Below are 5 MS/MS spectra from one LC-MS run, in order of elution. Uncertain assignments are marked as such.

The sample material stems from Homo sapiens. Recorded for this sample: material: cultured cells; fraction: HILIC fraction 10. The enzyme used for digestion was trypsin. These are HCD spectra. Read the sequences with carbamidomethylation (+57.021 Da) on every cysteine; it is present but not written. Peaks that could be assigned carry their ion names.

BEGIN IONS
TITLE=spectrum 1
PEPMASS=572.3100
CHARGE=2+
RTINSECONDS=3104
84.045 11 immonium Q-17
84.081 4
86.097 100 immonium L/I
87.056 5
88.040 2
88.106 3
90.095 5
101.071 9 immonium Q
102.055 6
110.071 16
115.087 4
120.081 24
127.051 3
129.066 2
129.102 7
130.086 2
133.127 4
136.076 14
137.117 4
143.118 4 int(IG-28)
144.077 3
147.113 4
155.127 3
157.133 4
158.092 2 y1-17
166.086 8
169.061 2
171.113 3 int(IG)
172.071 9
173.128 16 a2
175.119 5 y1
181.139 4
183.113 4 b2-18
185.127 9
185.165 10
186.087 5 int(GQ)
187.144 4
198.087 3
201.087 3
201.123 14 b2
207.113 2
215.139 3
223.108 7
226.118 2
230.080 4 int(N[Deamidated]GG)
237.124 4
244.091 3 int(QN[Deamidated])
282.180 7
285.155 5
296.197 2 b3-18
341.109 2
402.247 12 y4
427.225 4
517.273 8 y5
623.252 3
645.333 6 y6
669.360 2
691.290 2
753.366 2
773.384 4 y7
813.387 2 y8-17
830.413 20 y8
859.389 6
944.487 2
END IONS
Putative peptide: LSIGQQN[Deamidated]GGLR [0.99]
Precursor mass error: +0.9 ppm
Matched intensity: 51%
Protein's organism: Homo sapiens

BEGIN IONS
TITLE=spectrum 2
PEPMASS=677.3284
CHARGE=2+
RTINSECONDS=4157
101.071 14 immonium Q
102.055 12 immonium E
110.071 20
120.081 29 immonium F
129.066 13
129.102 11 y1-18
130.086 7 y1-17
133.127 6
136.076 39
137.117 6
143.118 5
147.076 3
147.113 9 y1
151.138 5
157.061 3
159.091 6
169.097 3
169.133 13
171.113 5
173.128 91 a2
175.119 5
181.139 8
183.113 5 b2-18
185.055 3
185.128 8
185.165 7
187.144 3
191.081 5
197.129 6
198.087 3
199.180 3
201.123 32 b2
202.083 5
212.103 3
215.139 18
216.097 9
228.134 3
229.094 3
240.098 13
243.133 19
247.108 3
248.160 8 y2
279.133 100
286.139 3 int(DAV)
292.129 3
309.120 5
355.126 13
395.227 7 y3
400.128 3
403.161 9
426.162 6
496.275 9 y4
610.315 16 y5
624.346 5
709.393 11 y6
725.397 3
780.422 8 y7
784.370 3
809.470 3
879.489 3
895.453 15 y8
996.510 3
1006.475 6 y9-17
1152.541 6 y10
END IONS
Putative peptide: SIEQDAVNTFTK isolated at M+1 [0.55]; SIEQ[Deamidated]DAVNTFTK [0.35]
Protein's organism: Homo sapiens

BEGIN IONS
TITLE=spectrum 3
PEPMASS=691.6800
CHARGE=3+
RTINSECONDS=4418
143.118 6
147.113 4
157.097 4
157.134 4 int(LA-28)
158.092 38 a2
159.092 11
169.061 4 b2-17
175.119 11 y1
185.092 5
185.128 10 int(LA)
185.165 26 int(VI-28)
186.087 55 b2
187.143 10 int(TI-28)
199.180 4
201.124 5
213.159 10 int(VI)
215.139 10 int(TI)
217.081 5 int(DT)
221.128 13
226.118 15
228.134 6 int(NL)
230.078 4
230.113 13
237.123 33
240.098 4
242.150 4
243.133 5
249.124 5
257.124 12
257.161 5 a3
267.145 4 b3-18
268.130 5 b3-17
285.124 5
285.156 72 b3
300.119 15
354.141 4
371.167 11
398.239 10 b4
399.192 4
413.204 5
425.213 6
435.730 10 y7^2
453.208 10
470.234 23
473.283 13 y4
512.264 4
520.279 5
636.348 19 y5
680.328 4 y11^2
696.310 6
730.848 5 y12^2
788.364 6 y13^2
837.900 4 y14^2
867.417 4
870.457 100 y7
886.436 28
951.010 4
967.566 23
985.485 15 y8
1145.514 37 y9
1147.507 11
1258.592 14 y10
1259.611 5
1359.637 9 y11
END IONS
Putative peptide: NAVIVDTTICDPHYNLAR isolated at M+1 [0.90]
Matched intensity: 62%
Protein's organism: Homo sapiens

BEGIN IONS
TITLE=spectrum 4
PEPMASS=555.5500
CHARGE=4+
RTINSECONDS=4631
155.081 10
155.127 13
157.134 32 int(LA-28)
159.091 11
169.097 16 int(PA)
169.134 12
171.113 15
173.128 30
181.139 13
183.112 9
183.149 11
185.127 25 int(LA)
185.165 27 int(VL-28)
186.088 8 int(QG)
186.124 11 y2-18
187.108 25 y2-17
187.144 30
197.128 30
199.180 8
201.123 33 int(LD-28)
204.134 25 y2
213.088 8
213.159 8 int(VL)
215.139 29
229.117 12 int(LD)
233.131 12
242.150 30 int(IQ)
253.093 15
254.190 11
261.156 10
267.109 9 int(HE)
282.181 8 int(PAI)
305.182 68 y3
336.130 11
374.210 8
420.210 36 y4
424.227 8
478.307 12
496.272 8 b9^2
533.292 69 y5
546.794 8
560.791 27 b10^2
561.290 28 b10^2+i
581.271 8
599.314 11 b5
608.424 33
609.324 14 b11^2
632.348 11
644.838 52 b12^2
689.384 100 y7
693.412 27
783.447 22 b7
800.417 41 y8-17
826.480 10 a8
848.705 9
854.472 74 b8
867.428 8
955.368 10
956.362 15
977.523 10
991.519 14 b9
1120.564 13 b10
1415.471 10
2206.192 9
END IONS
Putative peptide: RLEAELAAHEPAIQGVLDTGK isolated at M+1 [0.55]; RLEAELAAHEPAIQ[Deamidated]GVLDTGK [0.35]
Protein's organism: Homo sapiens

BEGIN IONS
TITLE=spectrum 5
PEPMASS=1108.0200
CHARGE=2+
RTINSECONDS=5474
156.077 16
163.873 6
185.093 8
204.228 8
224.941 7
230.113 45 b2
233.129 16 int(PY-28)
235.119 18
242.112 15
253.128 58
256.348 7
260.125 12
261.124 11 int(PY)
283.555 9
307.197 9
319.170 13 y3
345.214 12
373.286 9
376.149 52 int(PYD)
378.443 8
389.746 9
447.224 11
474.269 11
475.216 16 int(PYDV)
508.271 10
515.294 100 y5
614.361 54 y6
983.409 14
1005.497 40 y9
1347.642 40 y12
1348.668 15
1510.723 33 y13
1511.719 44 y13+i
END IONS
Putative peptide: TQPYDVYDQVEFDVPVGSR isolated at M+1 [0.90]
Matched intensity: 63%
Protein's organism: Homo sapiens